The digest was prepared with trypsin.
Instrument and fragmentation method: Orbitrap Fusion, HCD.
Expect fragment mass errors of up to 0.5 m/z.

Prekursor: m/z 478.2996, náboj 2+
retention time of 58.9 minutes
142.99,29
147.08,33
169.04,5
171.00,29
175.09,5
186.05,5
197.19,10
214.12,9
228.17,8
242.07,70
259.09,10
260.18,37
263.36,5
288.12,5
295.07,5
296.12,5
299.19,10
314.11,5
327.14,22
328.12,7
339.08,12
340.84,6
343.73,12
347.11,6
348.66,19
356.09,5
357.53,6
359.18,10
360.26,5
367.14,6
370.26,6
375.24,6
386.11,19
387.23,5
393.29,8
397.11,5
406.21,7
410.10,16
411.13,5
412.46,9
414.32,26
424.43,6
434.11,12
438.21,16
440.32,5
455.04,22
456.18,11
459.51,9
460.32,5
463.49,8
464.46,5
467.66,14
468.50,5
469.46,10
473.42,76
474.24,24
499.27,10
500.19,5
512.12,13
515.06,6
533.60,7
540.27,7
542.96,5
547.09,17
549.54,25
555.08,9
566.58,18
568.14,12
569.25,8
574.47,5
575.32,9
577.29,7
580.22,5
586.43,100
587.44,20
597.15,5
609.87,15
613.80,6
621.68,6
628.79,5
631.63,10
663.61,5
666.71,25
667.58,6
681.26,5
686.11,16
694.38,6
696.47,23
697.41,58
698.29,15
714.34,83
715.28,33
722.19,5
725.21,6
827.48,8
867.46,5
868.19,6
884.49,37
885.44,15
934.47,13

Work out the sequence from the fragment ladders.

From precursor m/z 478.2996 and charge 2+, the neutral mass comes to 954.585 Da.

For the y series, read from the C-terminus and start from water plus a proton (19.018):
y1 147.08: +128.06 = K/Q
y2 260.18: +113.10 = L/I
y3 359.18: +99.00 = V
y4 473.42: +114.24 = N
y5 586.43: +113.01 = L/I
y6 714.34: +127.91 = K/Q
y7 827.48: +113.14 = L/I
y8 884.49: +57.01 = G
Remaining mass between the last y ion and MH+: 71.10 = A

In the b series, reading runs from the N-terminus and begins at a proton (1.007):
b(n) 242.07: +241.06 = possibly K/Q + L/I (order not shown)
b(n) 370.26: +128.19 = K/Q
b(n) 696.47: +326.21 = possibly Y + Y
What is left from the last b ion to MH+ less water: 241.11 = possibly K/Q + L/I (order not shown)

The matching sequence is AGLQLNVIK, which has a calculated mass of 954.586 Da. Telling L from I or K from Q takes more than these masses.

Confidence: confident, 99%
Peak identities: y5 586.43 | y6 714.34 | y4 473.42 | b3 242.07 | y2 260.18 | y8 884.49 | y1 147.08 | y6 M+1 715.28 | y7++ 414.32 | y4 M+1 474.24 | b7 696.47 | y5 M+1 587.44 | y8 M+1 885.44 | precursor-H2O++ 469.46 | y3 359.18 | a3 214.12 | y7 827.48 | b4 370.26 | y8-NH3 867.46 | b6-NH3 580.22